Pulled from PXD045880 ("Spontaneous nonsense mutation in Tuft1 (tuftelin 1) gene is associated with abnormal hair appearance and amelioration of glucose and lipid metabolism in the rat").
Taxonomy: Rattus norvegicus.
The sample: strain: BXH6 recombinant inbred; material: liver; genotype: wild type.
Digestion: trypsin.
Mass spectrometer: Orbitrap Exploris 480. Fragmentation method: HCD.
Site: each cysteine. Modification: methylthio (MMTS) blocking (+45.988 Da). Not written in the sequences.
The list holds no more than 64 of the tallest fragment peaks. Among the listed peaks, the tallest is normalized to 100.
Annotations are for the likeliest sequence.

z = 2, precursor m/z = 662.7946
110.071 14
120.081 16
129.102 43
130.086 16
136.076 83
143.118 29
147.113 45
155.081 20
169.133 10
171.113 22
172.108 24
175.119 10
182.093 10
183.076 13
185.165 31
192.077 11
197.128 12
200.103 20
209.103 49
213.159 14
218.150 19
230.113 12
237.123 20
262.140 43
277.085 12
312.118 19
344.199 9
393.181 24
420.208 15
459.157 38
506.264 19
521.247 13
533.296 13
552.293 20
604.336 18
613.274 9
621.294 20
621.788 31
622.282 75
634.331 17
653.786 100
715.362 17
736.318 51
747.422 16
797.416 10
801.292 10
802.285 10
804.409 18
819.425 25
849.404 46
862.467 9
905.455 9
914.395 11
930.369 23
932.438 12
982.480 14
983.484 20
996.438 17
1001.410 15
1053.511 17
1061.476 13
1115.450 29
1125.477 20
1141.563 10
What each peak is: 147.11 [y1], 262.14 [y2], 393.18 [y3], 506.26 [y4], 621.29 [y5], 736.32 [y6], 849.40 [y7], 996.44 [y8], 1125.48 [y9], 200.10 [b2], 129.10 [y1-H2O], 130.09 [y1-NH3], 932.44 [y8-CH4SO], 1061.48 [y9-CH4SO], 182.09 [b2-H2O], 183.08 [b2-NH3], 312.12 [b3-NH3], 459.16 [b4-NH3], 802.29 [b7-NH3], 914.40 [b8-H2O], 172.11 [a2], 653.79 [precursor-H2O++]
Best candidate: QAEM[Oxidation]LDDLMDK
Confidence in the match: 99%
Other contenders: none close
Chemical formula: C53H89N13O22S2 | Theoretical neutral mass: 1323.5687 Da | Matched intensity: 42% | Backbone bonds with an ion: 9 of 10